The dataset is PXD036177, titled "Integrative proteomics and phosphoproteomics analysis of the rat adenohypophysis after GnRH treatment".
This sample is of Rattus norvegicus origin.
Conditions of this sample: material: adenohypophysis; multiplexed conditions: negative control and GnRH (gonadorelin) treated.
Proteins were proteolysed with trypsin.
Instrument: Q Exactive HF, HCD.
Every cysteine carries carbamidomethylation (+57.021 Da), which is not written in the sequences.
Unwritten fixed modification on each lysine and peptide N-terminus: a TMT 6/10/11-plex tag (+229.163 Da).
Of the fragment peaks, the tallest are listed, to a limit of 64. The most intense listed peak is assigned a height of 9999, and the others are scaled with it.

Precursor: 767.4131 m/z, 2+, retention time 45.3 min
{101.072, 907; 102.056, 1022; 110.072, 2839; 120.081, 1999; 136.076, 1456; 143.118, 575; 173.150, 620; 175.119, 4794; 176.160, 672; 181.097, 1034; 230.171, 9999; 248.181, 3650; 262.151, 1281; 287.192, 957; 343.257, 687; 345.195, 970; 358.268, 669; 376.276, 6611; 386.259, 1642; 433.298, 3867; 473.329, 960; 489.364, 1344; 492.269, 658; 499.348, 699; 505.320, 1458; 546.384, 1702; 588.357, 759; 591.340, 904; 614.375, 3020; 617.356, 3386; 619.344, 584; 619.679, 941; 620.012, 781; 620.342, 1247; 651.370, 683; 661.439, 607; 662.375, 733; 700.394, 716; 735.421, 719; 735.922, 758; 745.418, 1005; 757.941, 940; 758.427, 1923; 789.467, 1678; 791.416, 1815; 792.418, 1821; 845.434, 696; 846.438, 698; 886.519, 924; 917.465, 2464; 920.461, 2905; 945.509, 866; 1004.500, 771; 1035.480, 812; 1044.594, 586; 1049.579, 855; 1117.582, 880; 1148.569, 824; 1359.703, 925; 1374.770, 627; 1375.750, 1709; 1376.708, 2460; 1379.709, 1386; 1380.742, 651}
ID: GVIDMGN[+0.9840]SLIER, probability 0.99
Mods: deamidation on N7 | Calculated mass: 1532.8071 Da | Precursor mass error: +2.9 ppm | Explained intensity: 37% | Backbone bonds with an ion: 9 of 11 | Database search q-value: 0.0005 | Residues whose order the peaks leave open: G6-N7, I10-E11
Identified fragments: {"102.056": "Imm-E", "175.119": "y1", "230.171": "tag ion", "287.192": "b1", "358.268": "a2", "386.259": "b2", "499.348": "b3", "614.375": "b4", "617.356": "y5", "745.418": "b5", "917.465": "b7", "920.461": "y8", "1004.500": "b8", "1035.480": "y9", "1117.582": "b9", "1148.569": "y10", "1359.703": "b11"}